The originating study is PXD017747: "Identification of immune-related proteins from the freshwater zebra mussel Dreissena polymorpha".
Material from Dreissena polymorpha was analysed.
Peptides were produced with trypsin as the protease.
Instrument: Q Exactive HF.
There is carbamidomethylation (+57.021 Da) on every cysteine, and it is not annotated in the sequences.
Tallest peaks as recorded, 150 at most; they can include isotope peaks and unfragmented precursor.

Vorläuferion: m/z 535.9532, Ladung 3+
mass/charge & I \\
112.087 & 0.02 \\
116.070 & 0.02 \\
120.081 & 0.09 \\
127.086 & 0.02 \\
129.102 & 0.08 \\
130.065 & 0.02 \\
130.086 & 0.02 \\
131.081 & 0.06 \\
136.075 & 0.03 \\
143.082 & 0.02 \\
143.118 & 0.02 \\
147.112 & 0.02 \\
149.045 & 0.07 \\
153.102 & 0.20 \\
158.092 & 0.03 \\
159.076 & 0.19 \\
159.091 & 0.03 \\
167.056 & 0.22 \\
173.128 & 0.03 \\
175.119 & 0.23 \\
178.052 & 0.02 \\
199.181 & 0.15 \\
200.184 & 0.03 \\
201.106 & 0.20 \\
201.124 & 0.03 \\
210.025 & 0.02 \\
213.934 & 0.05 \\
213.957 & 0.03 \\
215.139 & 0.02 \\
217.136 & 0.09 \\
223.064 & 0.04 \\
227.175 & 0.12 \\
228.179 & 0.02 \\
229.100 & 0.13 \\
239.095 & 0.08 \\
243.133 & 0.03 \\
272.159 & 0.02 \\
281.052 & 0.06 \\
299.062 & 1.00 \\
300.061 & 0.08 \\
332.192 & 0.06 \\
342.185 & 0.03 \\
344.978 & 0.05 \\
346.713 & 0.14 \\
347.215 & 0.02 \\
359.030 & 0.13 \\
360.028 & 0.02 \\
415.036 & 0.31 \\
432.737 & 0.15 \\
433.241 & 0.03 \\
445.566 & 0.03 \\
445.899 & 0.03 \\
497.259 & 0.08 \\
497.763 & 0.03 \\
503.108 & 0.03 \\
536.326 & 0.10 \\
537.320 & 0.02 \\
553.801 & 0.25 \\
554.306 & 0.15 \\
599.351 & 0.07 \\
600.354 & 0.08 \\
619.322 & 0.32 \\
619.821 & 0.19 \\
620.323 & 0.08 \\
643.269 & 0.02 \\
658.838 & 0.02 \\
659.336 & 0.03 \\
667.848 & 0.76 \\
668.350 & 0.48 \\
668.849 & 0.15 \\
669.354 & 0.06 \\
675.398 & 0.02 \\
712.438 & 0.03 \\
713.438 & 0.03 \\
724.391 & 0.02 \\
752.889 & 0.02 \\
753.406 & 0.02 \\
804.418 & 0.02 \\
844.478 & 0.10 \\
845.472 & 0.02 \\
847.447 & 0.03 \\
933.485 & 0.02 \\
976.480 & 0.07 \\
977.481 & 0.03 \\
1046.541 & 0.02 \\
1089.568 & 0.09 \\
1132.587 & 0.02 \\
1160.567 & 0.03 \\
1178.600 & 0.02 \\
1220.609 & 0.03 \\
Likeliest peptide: TGLPMLEGDRFTLR
Confidence in the match: 99%
Modifications: none | Formula: C70H116N20O21S | Theoretical neutral mass: 1604.8345 Da | Share of listed intensity explained: 49% | Backbone bonds with an ion: 8 of 13 | Protein match: Elongation factor Tu (DPMN_118685, A0A9D4GGW5) | Residues: 410-423 | Organism: Dreissena polymorpha
Annotated peaks:
| m/z | ion |
|---|---|
| 175.119 | y1 |
| 346.713 | y5²⁺ |
| 432.737 | y7²⁺ |
| 497.259 | y8²⁺ |
| 553.801 | y9²⁺ |
| 619.322 | y10²⁺ |
| 667.848 | y11²⁺ |
| 445.566 | y11³⁺ |
| 724.391 | y12²⁺ |
| 159.076 | b2 |
| 272.159 | b3 |
| 158.092 | y1-NH3 |
| 675.398 | y5-NH3 |
| 847.447 | y7-NH3 |
| 976.480 | y8-NH3 |
| 1089.568 | y9-NH3 |
| 1220.609 | y10-NH3 |
| 658.838 | y11-H2O²⁺ |
| 659.336 | y11-NH3²⁺ |
| 131.081 | a2 |
| 342.185 | internal LPM |
| 112.087 | imm R-NH3 |
| 120.081 | imm F |
| 347.215 | y5²⁺ iso1 |
| 433.241 | y7²⁺ iso1 |
| 445.899 | y11³⁺ iso1 |
| 497.763 | y8²⁺ iso1 |
| 554.306 | y9²⁺ iso1 |
| 619.821 | y10²⁺ iso1 |
| 620.323 | y10²⁺ iso2 |
| 668.350 | y11²⁺ iso1 |
| 668.849 | y11²⁺ iso2 |
| 669.354 | y11²⁺ iso3 |
| 977.481 | y8-NH3 iso1 |